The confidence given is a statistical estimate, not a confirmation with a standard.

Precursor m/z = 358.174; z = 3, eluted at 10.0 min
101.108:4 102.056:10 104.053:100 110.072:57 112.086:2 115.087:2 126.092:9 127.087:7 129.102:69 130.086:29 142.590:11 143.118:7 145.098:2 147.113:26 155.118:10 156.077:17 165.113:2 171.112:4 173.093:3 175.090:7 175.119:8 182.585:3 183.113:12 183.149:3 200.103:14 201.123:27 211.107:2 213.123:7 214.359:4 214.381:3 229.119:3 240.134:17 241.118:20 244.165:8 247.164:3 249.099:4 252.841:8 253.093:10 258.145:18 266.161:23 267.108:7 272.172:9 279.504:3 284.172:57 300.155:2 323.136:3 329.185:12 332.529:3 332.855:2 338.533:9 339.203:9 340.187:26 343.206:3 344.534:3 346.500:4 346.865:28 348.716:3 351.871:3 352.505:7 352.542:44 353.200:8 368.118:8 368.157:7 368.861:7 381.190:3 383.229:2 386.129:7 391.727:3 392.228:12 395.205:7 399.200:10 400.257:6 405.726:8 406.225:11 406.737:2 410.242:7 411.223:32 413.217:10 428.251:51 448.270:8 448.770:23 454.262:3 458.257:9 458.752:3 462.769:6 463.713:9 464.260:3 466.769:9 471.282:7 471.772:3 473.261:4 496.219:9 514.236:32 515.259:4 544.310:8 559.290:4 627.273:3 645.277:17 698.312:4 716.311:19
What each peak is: 101.108 -> a1; 102.056 -> immonium E; 104.053 -> immonium M; 110.072 -> immonium H; 129.102 -> y1-H2O; 130.086 -> y1-NH3; 142.590 -> y2^2+; 143.118 -> int. VA-CO; 147.113 -> y1; 171.112 -> int. VA; 200.103 -> y3^2+; 201.123 -> int. EV-CO; 211.107 -> int. EV-H2O; 229.119 -> int. EV; 240.134 -> b2-H2O; 241.118 -> b2-NH3; 249.099 -> y4-NH3^2+; 253.093 -> int. DH; 258.145 -> b2; 266.161 -> y2-H2O; 284.172 -> y2; 300.155 -> int. EVA; 323.136 -> y5^2+; 339.203 -> b3-H2O; 340.187 -> b3-NH3; 352.505 -> p-NH3^3+; 368.118 -> int. DDH; 381.190 -> y3-H2O; 399.200 -> y3; 400.257 -> a4; 410.242 -> b4-H2O; 411.223 -> b4-NH3; 428.251 -> b4; 463.713 -> b8^2+; 496.219 -> y4-H2O; 559.290 -> b5; 716.311 -> y6
Proposed sequence: KEVAMDDHK [0.99]
Molecular formula: C44H73N13O16S
Calculated mass: 1071.5019 Da
Backbone bonds with an ion: 7 of 8
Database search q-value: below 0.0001
Protein: Sodium/potassium-transporting ATPase subunit alpha-2 (Atp1a2, Q6PIE5)
Position in protein: 35-43
Precursor neutral mass: 1071.500 Da

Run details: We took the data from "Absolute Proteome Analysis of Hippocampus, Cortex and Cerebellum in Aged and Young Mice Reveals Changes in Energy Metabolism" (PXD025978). Sample source (organism): Mus musculus. Conditions of this sample: strain: C57BL/10J; extract: SDS lysate, MED FASP LysC and trypsin digest. Enzymatic digestion was performed using trypsin. Instrument: Q Exactive HF, HCD.